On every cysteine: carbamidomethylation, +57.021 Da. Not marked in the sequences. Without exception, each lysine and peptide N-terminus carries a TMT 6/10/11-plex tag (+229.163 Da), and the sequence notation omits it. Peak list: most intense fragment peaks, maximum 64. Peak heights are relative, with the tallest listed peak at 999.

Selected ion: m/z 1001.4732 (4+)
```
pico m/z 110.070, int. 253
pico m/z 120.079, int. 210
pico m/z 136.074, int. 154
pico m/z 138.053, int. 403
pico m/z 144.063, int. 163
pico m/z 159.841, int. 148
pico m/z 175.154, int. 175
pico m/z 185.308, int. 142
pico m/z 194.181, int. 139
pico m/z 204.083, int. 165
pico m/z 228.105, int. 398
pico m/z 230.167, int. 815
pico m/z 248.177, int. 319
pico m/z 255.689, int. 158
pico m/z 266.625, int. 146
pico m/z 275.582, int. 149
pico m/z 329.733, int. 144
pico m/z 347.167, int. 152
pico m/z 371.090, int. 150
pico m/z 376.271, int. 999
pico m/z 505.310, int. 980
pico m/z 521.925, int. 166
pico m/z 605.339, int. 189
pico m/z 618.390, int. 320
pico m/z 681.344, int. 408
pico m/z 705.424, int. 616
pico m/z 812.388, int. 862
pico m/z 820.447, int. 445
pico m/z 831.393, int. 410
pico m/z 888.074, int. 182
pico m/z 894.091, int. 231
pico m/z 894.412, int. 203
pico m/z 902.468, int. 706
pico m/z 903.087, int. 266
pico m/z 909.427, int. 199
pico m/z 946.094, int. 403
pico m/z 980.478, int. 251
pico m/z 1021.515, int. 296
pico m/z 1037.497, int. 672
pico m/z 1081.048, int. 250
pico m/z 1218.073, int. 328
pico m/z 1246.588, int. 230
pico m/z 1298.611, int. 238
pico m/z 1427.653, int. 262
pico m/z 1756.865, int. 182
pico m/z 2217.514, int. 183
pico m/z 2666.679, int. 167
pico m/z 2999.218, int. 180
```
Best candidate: FRAATQCEFSKQEFMDGMTELGCDSIEK (prob. 0.90)
Monoisotopic mass: 4001.9240 Da | Observed mass: 4001.864 Da
Peak labels: 376.27 y1, 505.31 y2, 618.39 y3, 705.42 y4, 820.45 y5, 980.48 y6, 1037.50 y7, 1021.52 b13++, 681.34 b13+++, 1218.07 b16++, 812.39 b16+++, 1246.59 b17++, 831.39 b17+++, 120.08 immonium F, 230.17 cleaved tag

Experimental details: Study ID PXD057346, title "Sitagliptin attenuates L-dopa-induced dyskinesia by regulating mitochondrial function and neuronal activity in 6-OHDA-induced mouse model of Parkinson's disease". Sample organism: Mus musculus. The sample: run type: fraction series; material: striatum; mixed conditions: vehicle + L-dopa and sitagliptin + L-dopa; fraction: fraction 03. The proteins had been digested by trypsin. Recorded with HCD fragmentation (instrument: Orbitrap Exploris 240).